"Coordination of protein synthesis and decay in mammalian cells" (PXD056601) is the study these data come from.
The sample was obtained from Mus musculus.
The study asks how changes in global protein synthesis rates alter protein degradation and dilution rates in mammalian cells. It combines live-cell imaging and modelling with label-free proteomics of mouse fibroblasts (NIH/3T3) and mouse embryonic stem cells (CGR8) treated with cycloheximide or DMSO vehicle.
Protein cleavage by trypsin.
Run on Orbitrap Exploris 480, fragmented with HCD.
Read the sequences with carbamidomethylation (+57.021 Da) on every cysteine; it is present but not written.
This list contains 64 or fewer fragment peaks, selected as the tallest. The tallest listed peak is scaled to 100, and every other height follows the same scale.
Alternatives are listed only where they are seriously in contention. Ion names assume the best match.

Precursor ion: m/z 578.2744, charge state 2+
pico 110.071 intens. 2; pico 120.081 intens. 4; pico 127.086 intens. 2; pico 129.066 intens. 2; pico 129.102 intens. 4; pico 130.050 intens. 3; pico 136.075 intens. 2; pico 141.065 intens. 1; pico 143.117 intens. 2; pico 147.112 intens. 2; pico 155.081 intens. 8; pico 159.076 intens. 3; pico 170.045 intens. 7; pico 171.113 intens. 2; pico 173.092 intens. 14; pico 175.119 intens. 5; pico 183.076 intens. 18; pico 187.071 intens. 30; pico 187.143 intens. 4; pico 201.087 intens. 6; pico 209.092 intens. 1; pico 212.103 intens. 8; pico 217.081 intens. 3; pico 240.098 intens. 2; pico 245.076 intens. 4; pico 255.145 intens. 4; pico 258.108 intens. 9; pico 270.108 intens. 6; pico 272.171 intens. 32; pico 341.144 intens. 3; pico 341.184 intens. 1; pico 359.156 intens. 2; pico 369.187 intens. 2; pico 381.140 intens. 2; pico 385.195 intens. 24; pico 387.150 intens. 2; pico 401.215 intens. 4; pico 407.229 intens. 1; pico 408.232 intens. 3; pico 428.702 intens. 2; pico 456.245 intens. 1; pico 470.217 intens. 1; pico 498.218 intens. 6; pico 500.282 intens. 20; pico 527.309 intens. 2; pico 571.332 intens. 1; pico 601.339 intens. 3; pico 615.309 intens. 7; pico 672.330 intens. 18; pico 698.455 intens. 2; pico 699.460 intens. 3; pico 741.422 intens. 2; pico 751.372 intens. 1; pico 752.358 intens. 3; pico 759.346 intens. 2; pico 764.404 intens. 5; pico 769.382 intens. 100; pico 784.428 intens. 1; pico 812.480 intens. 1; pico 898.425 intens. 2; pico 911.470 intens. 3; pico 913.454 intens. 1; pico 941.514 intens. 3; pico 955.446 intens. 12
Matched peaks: y1 at 147.112 | y5 at 601.339 | y6 at 764.404 | y7 at 911.470 | b2 at 245.076 | y1-H2O at 129.102 | a2 at 217.081 | imm F at 120.081 | imm Y at 136.075
Top hit: DEFYNRPSK
Est. probability: 90%
Modifications: none
Molecular formula: C51H74N14O17
Calculated monoisotopic mass: 1154.5356 Da
Share of listed intensity explained: 7%
Cleavages seen: 4 of 8
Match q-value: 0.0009
Source protein: Transport and Golgi organization 2 homolog (Tango2, P54797)
Protein's organism: Mus musculus
Neutral mass: 1154.534 Da
Residues whose order the peaks leave open: D1-E2, N5-S8
Probably co-isolated: EAGEPGDVEPR, 2+, precursor 578.27. Ions: y1 at 175.119 | b2 at 201.087 | b3 at 258.108 | y2 at 272.171 | b4 at 387.150 | y3 at 401.215 | y4 at 500.282 | y5 at 615.309 | y6 at 672.330 | y7 at 769.382 | y8 at 898.425 | y9 at 955.446